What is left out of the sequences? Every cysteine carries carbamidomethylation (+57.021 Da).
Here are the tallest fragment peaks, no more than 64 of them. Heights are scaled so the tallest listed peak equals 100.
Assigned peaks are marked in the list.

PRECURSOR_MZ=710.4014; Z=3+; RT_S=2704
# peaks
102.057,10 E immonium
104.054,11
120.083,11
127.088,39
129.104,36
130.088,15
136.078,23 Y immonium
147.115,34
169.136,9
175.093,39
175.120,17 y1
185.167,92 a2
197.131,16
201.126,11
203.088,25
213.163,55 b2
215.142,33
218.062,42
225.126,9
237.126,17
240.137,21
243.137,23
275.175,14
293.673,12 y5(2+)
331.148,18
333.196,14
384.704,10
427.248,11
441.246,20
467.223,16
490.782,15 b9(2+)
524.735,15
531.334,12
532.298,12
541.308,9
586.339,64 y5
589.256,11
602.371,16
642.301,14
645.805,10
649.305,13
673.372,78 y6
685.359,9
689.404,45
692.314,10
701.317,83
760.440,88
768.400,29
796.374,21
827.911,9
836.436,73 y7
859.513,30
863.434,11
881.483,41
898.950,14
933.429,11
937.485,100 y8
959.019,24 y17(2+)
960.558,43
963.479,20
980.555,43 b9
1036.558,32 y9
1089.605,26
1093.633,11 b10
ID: IVPVKQDEALVTYSPNISR, probability 90%
Molecular formula: C95H157N25O30
Explained intensity: 37%
Protein: Methionyl-tRNA formyltransferase (fmt, A0AAW9KB52)
Observed mass: 2128.182 Da

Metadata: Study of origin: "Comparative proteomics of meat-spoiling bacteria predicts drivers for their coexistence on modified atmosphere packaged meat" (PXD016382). Conditions of this sample: material: bacterial cells; medium: meat simulation medium; time: exponential growth phase. The digest was prepared with trypsin. Which instrument and fragmentation? Q Exactive HF-X and HCD.